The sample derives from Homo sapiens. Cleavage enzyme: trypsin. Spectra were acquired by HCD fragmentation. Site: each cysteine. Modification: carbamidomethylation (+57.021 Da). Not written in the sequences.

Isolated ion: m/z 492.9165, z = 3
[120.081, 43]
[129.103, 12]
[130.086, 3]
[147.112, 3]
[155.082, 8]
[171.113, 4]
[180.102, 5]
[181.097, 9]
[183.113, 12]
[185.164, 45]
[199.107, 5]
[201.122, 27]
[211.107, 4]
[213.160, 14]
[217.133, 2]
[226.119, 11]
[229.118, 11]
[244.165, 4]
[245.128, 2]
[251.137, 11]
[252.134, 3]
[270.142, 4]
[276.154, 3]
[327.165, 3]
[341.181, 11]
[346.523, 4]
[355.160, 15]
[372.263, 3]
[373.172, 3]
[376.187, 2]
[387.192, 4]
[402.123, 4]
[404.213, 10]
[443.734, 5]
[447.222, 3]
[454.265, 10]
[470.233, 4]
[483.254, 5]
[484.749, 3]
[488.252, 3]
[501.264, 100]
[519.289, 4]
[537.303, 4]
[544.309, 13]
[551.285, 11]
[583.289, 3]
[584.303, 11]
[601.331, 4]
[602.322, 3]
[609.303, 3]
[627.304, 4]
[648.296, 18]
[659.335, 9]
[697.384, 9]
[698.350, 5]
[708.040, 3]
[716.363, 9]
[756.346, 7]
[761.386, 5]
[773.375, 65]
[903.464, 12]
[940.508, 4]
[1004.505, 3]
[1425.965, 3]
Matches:
* EVFPTAALM[Oxidation]PGAEK, 99%
Elemental formula: C66H105N15O21S
Theoretical neutral mass: 1475.7330 Da
Mass error: -3.6 ppm
From protein: Pseudouridine-5'-phosphatase (PUDP, Q08623)
Position in protein: 84-97
Taxon: Homo sapiens
Labelled peaks: 147.112 -> y1+, 276.154 -> y2+, 404.213 -> y4+, 501.264 -> y5+, 251.137 -> y5++, 648.296 -> y6+, 761.386 -> y7+, 903.464 -> y9+, 1004.505 -> y10+, 551.285 -> y11++, 229.118 -> b2+, 376.187 -> b3+, 716.363 -> b7+, 129.103 -> y1-H2O+, 130.086 -> y1-NH3+, 387.192 -> y4-NH3+, 483.254 -> y5-H2O+, 584.303 -> y6-CH4SO+, 697.384 -> y7-CH4SO+, 940.508 -> y10-CH4SO+, 211.107 -> b2-H2O+, 627.304 -> b6-H2O+, 698.350 -> b7-H2O+, 201.122 -> a2+, 155.082 -> int(PG), 171.113 -> int(PT-CO), 181.097 -> int(PT-H2O), 199.107 -> int(PT), 217.133 -> int(FP-CO), 226.119 -> int(PGA), 245.128 -> int(FP), 252.134 -> int(PTA-H2O), 270.142 -> int(PTA), 341.181 -> int(PTAA), 355.160 -> int(PGAE), 454.265 -> int(PTAAL), 120.081 -> F immonium